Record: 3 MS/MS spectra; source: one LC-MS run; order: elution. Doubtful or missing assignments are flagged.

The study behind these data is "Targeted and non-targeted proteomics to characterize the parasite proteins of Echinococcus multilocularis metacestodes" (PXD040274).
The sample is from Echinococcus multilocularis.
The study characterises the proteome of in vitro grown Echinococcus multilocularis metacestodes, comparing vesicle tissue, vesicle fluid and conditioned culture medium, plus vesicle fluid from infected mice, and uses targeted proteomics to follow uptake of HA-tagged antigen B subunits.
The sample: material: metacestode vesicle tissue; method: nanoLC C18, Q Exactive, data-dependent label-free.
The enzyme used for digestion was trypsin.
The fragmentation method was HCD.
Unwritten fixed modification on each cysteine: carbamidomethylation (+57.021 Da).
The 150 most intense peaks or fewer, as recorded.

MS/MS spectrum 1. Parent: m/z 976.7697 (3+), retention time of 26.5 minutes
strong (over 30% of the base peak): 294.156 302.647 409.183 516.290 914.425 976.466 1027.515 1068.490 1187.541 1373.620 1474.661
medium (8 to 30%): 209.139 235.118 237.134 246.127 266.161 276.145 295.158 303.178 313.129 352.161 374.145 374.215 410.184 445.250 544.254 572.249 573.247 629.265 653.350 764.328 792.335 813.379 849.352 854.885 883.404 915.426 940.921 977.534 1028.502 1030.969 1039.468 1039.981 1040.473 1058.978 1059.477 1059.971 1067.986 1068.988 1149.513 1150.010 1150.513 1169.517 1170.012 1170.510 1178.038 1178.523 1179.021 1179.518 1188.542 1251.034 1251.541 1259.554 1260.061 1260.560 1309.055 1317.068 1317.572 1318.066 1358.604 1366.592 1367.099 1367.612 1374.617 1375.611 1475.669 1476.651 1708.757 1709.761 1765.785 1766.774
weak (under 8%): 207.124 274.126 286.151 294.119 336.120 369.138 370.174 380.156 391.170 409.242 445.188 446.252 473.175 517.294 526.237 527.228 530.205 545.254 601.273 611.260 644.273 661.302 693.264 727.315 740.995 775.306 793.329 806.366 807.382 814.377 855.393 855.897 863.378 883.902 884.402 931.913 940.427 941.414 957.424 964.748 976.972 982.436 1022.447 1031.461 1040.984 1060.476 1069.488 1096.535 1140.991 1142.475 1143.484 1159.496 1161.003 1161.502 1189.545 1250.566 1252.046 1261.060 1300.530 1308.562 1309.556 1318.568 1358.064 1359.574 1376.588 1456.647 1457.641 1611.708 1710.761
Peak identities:
y3 +GAR: 303.178
y4 +A: 374.215
y5 +A: 445.250
y6 +A: 516.290
y7 +H: 653.350
y8 +C: 813.379
y9 +T: 914.425
y10 +L: 1027.515
y11 +C: 1187.541
y12 +W: 1373.620
y13 +T: 1474.661
y14 +H: 1611.708
y14++: 806.366
y15 +P: 1708.757
y15++: 854.885
y16 +G: 1765.785
y16++: 883.404
y17++ +N: 940.427
y19++ +PT: 1039.468
y20++ +G: 1067.986
y21++ +Y: 1149.513
y22++ +G: 1178.038
y23++ +Y: 1259.554
y24++ +D: 1317.068
y25++ +V: 1366.592
b3 +GHV: 294.156
b4 +D: 409.183
b5 +Y: 572.249
b6 +G: 629.265
b7 +Y: 792.335
b8 +G: 849.352
b26++: 1376.588
y3-NH3: 286.151
y11-H2O: 1169.517
y13-H2O: 1456.647
y17-NH3++: 931.913
y18-NH3++: 982.436
y19-NH3++: 1030.969
y20-H2O++: 1058.978
y20-NH3++: 1059.477
y21-NH3++: 1140.991
y23-H2O++: 1250.566
y23-NH3++: 1251.034
y24-NH3++: 1308.562
b3-H2O: 276.145
b4-H2O: 391.170
b6-H2O: 611.260
a3: 266.161
a5: 544.254
a6: 601.273
internal PH-CO: 207.124
internal HV-CO: 209.139
internal PH: 235.118
internal HV: 237.134
internal DYG: 336.120
internal HVD: 352.161
internal GPTN: 370.174
b3 13C: 295.158
b4 13C: 410.184
y5 13C: 446.252
y6 13C: 517.294
a5 13C: 545.254
b5 13C: 573.247
y8 13C: 814.377
y15++ 13C: 855.393
y15++ 13C2: 855.897
y16++ 13C: 883.902
y16++ 13C2: 884.402
y9 13C: 915.426
y17++ 13C: 940.921
y20-NH3++ 13C: 1059.971
y20-NH3++ 13C2: 1060.476
y20++ 13C: 1068.490
y20++ 13C2: 1068.988
y20++ 13C3: 1069.488
y21++ 13C: 1150.010
y21++ 13C2: 1150.513
y11-H2O 13C: 1170.510
y11 13C: 1188.542
y11 13C2: 1189.545
y23-NH3++ 13C: 1251.541
y23-NH3++ 13C2: 1252.046
y23++ 13C: 1260.061
y23++ 13C2: 1260.560
y23++ 13C3: 1261.060
y24-NH3++ 13C: 1309.055
y24-NH3++ 13C2: 1309.556
y24++ 13C: 1317.572
y24++ 13C2: 1318.066
y24++ 13C3: 1318.568
y25++ 13C: 1367.099
y25++ 13C2: 1367.612
y12 13C: 1374.617
y12 13C2: 1375.611
y13-H2O 13C: 1457.641
y13 13C: 1475.669
y15 13C: 1709.761
y15 13C2: 1710.761
y16 13C: 1766.774
Likeliest peptide: GHVDYGYGPTNGPHTWCLTCHAAAGAR as its M+2 isotope
Match probability: 0.99
Also possible: none close
Protein match: Carbonic anhydrase (EmuJ_000535400, A0A068Y7B2)

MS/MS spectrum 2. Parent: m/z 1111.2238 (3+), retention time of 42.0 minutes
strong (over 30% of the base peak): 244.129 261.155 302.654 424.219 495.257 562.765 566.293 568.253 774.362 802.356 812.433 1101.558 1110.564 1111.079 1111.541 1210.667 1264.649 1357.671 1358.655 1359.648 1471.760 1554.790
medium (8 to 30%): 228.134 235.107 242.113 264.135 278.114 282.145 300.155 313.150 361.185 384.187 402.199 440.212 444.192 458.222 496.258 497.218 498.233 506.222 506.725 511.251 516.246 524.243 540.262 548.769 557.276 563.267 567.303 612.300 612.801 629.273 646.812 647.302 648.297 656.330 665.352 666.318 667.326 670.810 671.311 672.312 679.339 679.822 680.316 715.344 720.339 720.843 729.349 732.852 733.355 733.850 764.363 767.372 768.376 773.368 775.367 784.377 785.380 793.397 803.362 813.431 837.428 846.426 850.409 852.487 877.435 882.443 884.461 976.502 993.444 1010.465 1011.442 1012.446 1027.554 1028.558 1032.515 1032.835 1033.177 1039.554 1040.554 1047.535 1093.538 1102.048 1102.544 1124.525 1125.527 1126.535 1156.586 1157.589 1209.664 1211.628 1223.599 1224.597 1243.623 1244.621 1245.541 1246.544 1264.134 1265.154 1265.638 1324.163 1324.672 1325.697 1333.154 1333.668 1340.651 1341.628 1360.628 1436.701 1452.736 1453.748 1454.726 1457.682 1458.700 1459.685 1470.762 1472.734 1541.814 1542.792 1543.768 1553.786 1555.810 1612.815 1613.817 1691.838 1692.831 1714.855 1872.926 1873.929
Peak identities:
y2 +NK: 261.155
y3 +Y: 424.219
y4 +A: 495.257
y5 +A: 566.293
y6 +V: 665.352
y7 +F: 812.433
y9 +SK: 1027.554
y10 +E: 1156.586
y11 +S: 1243.623
y12 +N: 1357.671
y12++: 679.339
y13 +L: 1470.762
y14 +A: 1541.814
y15 +A: 1612.815
y24++: 1264.134
b2 +SF: 235.107
b7: 802.356
b11: 1245.541
b12++ +L: 679.822
b13 +V: 1457.682
b13++: 729.349
y2-NH3: 244.129
y12-NH3: 1340.651
y13-H2O: 1452.736
y13-NH3: 1453.748
y17-NH3++: 884.461
y25-NH3++: 1324.163
b5-H2O: 516.246
b12-H2O++: 670.810
b12-NH3++: 671.311
b13-H2O++: 720.339
b14-NH3++: 764.363
b16-NH3++: 850.409
a7: 774.362
internal PTT-H2O: 282.145
internal PTT: 300.155
internal PMSQ: 444.192
internal PMSQL: 557.276
internal PTTMH: 568.253
y4 13C: 496.258
b13-H2O++ 13C: 720.843
a7 13C: 775.367
b7 13C: 803.362
y7 13C: 813.431
y9 13C: 1028.558
y10 13C: 1157.589
y11 13C: 1244.621
b11 13C: 1246.544
y25-NH3++ 13C: 1324.672
y13 13C: 1471.760
y15 13C: 1613.817
Likeliest peptide: SFPTTMHPMSQLVSATAALNSESKFVAAYNK as its M+3 isotope
Match probability: 0.80
Also possible: SFPTTMHPMSQLVSATAALN(+0.98)SESKFVAAYNK as its M+2 isotope - 0.20
Protein match: Citrate synthase (EmuJ_001028500, A0A068YK77)

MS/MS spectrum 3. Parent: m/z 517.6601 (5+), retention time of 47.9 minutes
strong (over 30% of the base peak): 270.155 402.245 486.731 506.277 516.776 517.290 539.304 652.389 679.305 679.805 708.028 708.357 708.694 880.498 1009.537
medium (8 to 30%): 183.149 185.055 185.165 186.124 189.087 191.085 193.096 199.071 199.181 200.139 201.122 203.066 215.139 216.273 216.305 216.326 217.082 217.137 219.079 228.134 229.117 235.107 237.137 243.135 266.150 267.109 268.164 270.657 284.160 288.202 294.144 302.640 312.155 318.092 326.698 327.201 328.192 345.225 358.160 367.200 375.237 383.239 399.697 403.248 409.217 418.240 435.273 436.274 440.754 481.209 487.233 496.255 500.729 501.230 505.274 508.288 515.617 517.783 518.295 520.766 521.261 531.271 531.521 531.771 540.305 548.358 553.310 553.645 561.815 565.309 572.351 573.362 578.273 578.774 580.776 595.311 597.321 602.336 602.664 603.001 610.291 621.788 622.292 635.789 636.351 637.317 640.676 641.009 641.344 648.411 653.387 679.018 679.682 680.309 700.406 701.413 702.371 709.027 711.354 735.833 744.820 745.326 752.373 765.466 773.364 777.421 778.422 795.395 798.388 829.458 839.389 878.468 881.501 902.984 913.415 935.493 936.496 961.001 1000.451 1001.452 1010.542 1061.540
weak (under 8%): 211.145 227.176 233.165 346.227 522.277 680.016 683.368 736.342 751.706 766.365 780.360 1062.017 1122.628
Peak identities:
y2 +IR: 288.202
y3 +N: 402.245
y4 +H: 539.304
y4++: 270.155
y5 +L: 652.389
y5++: 326.698
y6 +L: 765.466
y6++: 383.239
y7 +D: 880.498
y7++: 440.754
y8 +E: 1009.537
y8++: 505.274
y9 +I: 1122.628
y9++: 561.815
y12+++ +REH: 515.617
y13++ +I: 829.458
y13+++: 553.310
y14++ +F: 902.984
y14+++: 602.336
y15+++ +D: 640.676
y16+++ +D: 679.018
y17++ +S: 1061.540
y17+++: 708.028
y18+++ +M: 751.706
b2 +ES: 217.082
y4-NH3: 522.277
b2-H2O: 199.071
b3-H2O: 312.155
a2: 189.087
internal SDD: 318.092
internal IED: 358.160
y4++ 13C: 270.657
y5++ 13C: 327.201
y3 13C: 403.248
y4 13C: 540.305
y13+++ 13C: 553.645
y15+++ 13C: 641.009
y15+++ 13C2: 641.344
y5 13C: 653.387
y17+++ 13C: 708.357
y17+++ 13C2: 708.694
y17+++ 13C3: 709.027
y7 13C: 881.501
y8 13C: 1010.542
Likeliest peptide: ESIMSDDFIREHIEDLLHNIR as its M+2 isotope
Match probability: 0.99
Also possible: none close